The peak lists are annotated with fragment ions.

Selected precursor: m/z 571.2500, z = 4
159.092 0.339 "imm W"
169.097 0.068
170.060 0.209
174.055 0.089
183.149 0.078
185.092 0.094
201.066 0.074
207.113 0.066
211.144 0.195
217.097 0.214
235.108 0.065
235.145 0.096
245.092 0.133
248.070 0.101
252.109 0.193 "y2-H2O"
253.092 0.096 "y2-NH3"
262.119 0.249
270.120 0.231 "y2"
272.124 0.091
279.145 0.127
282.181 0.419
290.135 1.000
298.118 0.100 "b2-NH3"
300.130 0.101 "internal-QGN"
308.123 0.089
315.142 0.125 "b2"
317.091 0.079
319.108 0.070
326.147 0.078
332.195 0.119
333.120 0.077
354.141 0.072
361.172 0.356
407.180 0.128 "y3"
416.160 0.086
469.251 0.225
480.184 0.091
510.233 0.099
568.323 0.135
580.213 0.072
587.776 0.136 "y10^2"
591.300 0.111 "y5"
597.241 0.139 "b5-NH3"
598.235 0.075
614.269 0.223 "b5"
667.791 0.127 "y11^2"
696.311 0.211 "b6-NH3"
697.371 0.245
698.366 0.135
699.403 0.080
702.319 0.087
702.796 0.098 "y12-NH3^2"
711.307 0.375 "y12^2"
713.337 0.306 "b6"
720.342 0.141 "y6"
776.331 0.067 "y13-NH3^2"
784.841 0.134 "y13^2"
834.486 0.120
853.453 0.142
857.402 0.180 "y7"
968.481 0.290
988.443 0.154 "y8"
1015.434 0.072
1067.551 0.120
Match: WQQGNVFSC[+57.0215]SVMHEALHNH selected as M+1, strong
Modifications: carbamidomethylation on C9; Formula: C98H141N31O29S2; Theoretical neutral mass: 2279.9953 Da; Bonds covered: 12 of 18; Neutral mass: 2280.971 Da (M+1 peak); Order not fixed by the main ion series: W1-Q2, Q3-N5, S10-V11, A15-L16, N18-H19

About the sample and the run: The sample was obtained from Homo sapiens. The sample: material: serum antibodies; clinical group: pemphigus; extract: desmoglein affinity column unbound fraction; method: LC-MS/MS, Q Exactive Plus. Fragmentation: HCD.